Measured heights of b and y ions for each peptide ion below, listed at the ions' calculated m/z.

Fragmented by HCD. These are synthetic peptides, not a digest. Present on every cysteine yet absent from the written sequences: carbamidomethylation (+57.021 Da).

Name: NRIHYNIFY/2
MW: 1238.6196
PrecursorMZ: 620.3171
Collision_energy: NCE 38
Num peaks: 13
182.081 10 y1
261.151 15 b4(2+)
271.151 9 b2
329.150 9 y2
342.682 21 b5(2+)
384.235 6 b3
399.704 100 b6(2+)
456.246 5 b7(2+)
521.294 53 b4
684.358 11 b5
798.401 33 b6
911.485 5 b7
1058.553 1 b8

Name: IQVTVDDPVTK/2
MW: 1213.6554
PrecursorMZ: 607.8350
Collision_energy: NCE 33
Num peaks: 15
147.113 3 y1
242.150 100 b2
248.160 19 y2
341.218 9 b3
347.229 2 y3
387.206 1 y7(2+)
437.729 1 y8(2+)
442.266 2 b4
444.282 89 y4
559.309 20 y5
674.336 24 y6
773.404 19 y7
874.452 61 y8
973.520 88 y9
1101.579 2 y10

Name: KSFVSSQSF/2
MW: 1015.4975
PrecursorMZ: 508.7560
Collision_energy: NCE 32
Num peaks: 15
166.086 100 y1
216.134 5 b2
253.118 63 y2
275.155 1 b5(2+)
363.203 5 b3
381.177 3 y3
382.701 1 b7(2+)
426.217 3 b8(2+)
462.271 29 b4
468.209 2 y4
549.303 16 b5
555.241 2 y5
636.335 15 b6
764.394 31 b7
851.426 19 b8